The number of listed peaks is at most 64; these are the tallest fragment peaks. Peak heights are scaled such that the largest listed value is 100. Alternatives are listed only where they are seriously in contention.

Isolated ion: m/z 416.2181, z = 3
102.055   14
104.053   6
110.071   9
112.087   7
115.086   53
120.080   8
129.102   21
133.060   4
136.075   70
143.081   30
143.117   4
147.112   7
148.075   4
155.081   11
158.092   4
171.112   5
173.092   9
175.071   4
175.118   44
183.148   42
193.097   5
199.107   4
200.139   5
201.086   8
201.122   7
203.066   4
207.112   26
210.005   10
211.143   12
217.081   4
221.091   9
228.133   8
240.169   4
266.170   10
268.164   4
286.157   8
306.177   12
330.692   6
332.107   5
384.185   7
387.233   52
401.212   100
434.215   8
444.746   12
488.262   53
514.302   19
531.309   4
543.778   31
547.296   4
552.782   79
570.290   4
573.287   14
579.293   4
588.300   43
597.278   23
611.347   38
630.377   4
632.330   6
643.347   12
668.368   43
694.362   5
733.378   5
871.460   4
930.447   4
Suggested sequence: AAESDLESLRR
Confidence: 99%
Close rivals: none
PTMs: none
Monoisotopic mass: 1245.6313 Da
Intensity explained: 48%
Bond coverage: 8 of 10
Protein match: Major antigen-like (LOC116302483, A0A6P8IMP2)
Protein positions: 1022-1032
Observed mass: 1245.632 Da
Explained peaks:
102.055   14 [immonium E]
104.053   6 [unknown]
110.071   9 [unknown]
112.087   7 [immonium R-NH3]
115.086   53 [a2]
120.080   8 [unknown]
129.102   21 [unknown]
133.060   4 [unknown]
136.075   70 [unknown]
143.081   30 [b2]
143.117   4 [unknown]
147.112   7 [unknown]
148.075   4 [unknown]
155.081   11 [unknown]
158.092   4 [y1-NH3]
171.112   5 [unknown]
173.092   9 [internal AE-CO]
175.071   4 [internal SD-CO]
175.118   44 [y1]
183.148   42 [unknown]
193.097   5 [unknown]
199.107   4 [unknown]
200.139   5 [unknown]
201.086   8 [internal AE]
201.122   7 [internal SL]
203.066   4 [internal SD]
207.112   26 [unknown]
210.005   10 [unknown]
211.143   12 [unknown]
217.081   4 [internal ES]
221.091   9 [unknown]
228.133   8 [unknown]
240.169   4 [unknown]
266.170   10 [y4^2]
268.164   4 [unknown]
286.157   8 [unknown]
306.177   12 [unknown]
330.692   6 [y5^2]
332.107   5 [internal ESD]
384.185   7 [unknown]
387.233   52 [y6^2]
401.212   100 [unknown]
434.215   8 [unknown]
444.746   12 [y7^2]
488.262   53 [y8^2]
514.302   19 [y4-NH3]
531.309   4 [unknown]
543.778   31 [y9-H2O^2]
547.296   4 [unknown]
552.782   79 [y9^2]
570.290   4 [unknown]
573.287   14 [unknown]
579.293   4 [y10-H2O^2]
588.300   43 [y10^2]
597.278   23 [unknown]
611.347   38 [unknown]
630.377   4 [unknown]
632.330   6 [unknown]
643.347   12 [y5-NH3]
668.368   43 [unknown]
694.362   5 [unknown]
733.378   5 [unknown]
871.460   4 [y7-NH3]
930.447   4 [unknown]

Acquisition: The biological material was derived from Actinia fragacea. Proteome survey of the sea anemone Actinia fragacea, comparing the venomous nematocyst extract with four tissues (acrorhagi, tentacles, mesenteric filaments, column) and mucus secretion. Nematocysts were isolated from pooled tentacles of specimen batches, and tissues and mucus were dissected from three specimens, to catalogue toxins, antimicrobial peptides and other bioactive proteins. enzyme=trypsin. Acquired on Q Exactive HF.